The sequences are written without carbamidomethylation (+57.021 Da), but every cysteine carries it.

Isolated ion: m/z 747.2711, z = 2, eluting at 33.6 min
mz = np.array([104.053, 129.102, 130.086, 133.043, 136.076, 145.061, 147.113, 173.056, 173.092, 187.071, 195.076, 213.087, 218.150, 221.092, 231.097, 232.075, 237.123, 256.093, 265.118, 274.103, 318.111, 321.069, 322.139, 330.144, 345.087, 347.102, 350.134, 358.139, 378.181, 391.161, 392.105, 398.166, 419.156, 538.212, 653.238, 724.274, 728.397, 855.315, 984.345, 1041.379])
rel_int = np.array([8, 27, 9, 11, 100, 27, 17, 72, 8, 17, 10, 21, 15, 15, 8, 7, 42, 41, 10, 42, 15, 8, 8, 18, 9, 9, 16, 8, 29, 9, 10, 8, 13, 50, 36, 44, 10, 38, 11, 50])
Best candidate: [Carbamyl]-ETYGEM[Oxidation]ADCCAK 0.90
Modifications: carbamylation on the N-terminus and oxidation on M6
Formula: C57H88N16O25S3
Monoisotopic mass: 1492.5269 Da
Mass error: +0.5 ppm
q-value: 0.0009
Protein: Albumin (ALB, P02768)
Species: Homo sapiens
Measured neutral mass: 1492.528 Da
Order not shown by the fragments: Y3-M6
Fragment matches: 104.053 imm M; 129.102 y1-H2O+; 130.086 y1-NH3+; 133.043 imm C(cam); 136.076 imm Y; 145.061 a1+; 147.113 y1+; 173.056 b1+; 187.071 internal GE; 218.150 y2+; 221.092 internal YG; 232.075 internal CA; 237.123 internal TY-CO; 256.093 b2-H2O+; 265.118 internal TY; 274.103 b2+; 321.069 internal CC; 322.139 internal TYG; 347.102 internal ADC; 350.134 internal YGE; 378.181 y3+; 392.105 internal CCA; 419.156 b3-H2O+; 538.212 y4+; 653.238 y5+; 724.274 y6+

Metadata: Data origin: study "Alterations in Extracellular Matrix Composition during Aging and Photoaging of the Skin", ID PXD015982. The sample was taken from Homo sapiens. The digesting enzyme was trypsin. The mass spectrometer used for acquisition was LTQ Orbitrap Velos.